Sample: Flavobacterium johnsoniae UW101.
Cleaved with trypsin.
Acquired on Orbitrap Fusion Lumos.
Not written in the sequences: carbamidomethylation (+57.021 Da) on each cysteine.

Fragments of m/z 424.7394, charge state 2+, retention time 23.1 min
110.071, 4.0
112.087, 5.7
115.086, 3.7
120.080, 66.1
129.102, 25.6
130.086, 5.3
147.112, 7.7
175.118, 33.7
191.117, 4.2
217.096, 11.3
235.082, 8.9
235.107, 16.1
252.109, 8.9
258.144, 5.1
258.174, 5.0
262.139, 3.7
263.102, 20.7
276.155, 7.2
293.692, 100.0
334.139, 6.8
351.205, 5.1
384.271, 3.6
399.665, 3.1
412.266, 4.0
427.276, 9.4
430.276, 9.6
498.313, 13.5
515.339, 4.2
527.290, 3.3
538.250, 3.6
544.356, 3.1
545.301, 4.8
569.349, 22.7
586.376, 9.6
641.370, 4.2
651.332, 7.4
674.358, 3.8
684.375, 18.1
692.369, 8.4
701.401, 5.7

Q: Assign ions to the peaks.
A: 175.118 -> y(1), 515.339 -> y(4), 258.174 -> y(4)²⁺, 586.376 -> y(5), 293.692 -> y(5)²⁺, 701.401 -> y(6), 351.205 -> y(6)²⁺, 263.102 -> b(2), 334.139 -> b(3), 674.358 -> b(6), 427.276 -> y(3)-NH3, 498.313 -> y(4)-NH3, 569.349 -> y(5)-NH3, 684.375 -> y(6)-NH3, 235.107 -> a(2), 412.266 -> AALR internal, 112.087 -> Imm-R-NH3, 120.080 -> Imm-F

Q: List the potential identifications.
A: FDAALRR (prob. 90%)

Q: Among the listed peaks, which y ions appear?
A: y1, y4, y5 and y6.

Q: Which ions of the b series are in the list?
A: b2, b3 and b6.

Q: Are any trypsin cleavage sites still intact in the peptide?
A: missed=1; after R6.

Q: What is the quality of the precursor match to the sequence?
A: With a calculated m/z of 424.7405, the error comes to -2.6 ppm.